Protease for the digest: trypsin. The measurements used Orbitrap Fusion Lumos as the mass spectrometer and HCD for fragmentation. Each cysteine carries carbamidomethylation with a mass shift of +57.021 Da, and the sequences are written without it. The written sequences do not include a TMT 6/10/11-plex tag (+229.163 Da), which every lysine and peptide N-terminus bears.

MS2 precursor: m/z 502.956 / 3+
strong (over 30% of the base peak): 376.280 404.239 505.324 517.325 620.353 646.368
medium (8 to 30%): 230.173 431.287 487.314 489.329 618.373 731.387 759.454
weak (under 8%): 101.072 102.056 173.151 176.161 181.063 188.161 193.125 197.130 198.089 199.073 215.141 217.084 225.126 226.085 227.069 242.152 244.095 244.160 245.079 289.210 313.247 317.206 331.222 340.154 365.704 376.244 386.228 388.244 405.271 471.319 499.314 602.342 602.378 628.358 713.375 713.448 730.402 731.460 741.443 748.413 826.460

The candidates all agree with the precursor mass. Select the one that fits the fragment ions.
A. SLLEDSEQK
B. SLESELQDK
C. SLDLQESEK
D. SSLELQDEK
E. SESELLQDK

It's D: SSLELQDEK. b and y ions with a match: 2 for A, 3 for B, 3 for C, 9 for D and 2 for E.

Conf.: firm, 99%
What each peak is: 376.280 y1 +K, 505.324 y2 +E, 620.353 y3 +D, 748.413 y4 +Q, 317.206 b1 +S, 404.239 b2 +S, 517.325 b3 +L, 646.368 b4 +E, 759.454 b5 +L, 487.314 y2-H2O, 244.160 y2-H2O^2, 602.342 y3-H2O, 730.402 y4-H2O, 731.387 y4-NH3, 365.704 y4-H2O^2, 386.228 b2-H2O, 499.314 b3-H2O, 628.358 b4-H2O, 741.443 b5-H2O, 289.210 a1, 376.244 a2, 489.329 a3, 618.373 a4, 731.460 a5, 217.084 int. DE-CO, 227.069 int. DE-H2O, 242.152 int. LQ, 244.095 int. QD, 245.079 int. DE, 101.072 Q immonium, 102.056 E immonium, 230.173 cleaved tag